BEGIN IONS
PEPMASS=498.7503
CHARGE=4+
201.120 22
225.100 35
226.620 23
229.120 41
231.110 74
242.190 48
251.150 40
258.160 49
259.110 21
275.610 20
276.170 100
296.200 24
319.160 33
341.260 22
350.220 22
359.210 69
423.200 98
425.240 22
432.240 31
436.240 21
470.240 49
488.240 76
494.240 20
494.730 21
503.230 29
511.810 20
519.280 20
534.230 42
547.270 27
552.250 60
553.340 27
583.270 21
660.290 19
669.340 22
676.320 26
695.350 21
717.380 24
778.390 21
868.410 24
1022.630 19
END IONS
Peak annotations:
mz,ion
276.170,y2 +TR
423.200,y3 +M[+15.9949]
552.250,y4 +E
242.190,b2 +IK
341.260,b3 +V
1022.630,b9
511.810,b9^2+
258.160,y2-18
359.210,y3-64
534.230,y4-18
494.240,precursor-18^4+
296.200,internal PVV
Possible sequences:
#1 IKVEKPVVEMDGDEM[+15.9949]TR [90%]
Chemical formula: C83H142N22O30S2; Calculated monoisotopic mass: 1990.9704 Da; Precursor mass error: +0.9 ppm; Backbone bonds with an ion: 6 of 16; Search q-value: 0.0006; Measured neutral mass: 1990.972 Da; Stretches of unproven order: I1-K2, E4-E9, M10-D13, T16-R17

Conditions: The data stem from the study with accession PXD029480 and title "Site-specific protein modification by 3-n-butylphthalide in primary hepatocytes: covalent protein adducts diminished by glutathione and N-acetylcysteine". Taxon: Rattus norvegicus. Cleaved with trypsin. Analysis was carried out on Q Exactive HF-X.